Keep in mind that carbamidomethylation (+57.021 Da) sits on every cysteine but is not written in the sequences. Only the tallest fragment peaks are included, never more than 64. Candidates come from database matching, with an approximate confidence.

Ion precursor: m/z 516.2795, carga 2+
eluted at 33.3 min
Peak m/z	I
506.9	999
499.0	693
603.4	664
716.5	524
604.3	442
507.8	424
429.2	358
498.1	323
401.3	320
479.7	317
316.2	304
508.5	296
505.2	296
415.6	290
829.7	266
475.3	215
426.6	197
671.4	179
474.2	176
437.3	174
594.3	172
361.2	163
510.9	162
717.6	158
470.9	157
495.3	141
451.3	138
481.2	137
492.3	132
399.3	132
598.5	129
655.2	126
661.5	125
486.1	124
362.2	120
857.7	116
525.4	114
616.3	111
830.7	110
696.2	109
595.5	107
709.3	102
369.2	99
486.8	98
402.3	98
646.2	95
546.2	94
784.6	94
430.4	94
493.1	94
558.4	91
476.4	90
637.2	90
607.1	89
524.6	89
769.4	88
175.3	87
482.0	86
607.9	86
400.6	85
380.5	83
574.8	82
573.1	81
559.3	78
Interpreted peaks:
175.3  y1
361.2  y2
474.2  y3
603.4  y4
716.5  y5
829.7  y6
316.2  b3
429.2  b4
558.4  b5
671.4  b6
430.4  b4 M+1
717.6  y5 M+1
830.7  y6 M+1
Candidates, best first: {"SDLIELWR": 0.99}
Formula: C47H74N12O14; Monoisotopic mass: 1030.5447 Da; Precursor error: -0.3 ppm; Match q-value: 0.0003; Taxon: Eubacterium limosum; Precursor neutral mass: 1030.544 Da

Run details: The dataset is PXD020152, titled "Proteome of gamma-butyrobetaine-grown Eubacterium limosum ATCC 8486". The sample under study is from Eubacterium limosum. Recorded for this sample: strain: ATCC 8486; genome: CP019962.1; material: cells; treatment: gamma-butyrobetaine as growth substrate; dose: 50 mM; medium: defined anaerobic low salt medium. Proteins were digested with trypsin. Instrument: Orbitrap Fusion. Fragment masses are of low resolution, good to about 0.5 m/z.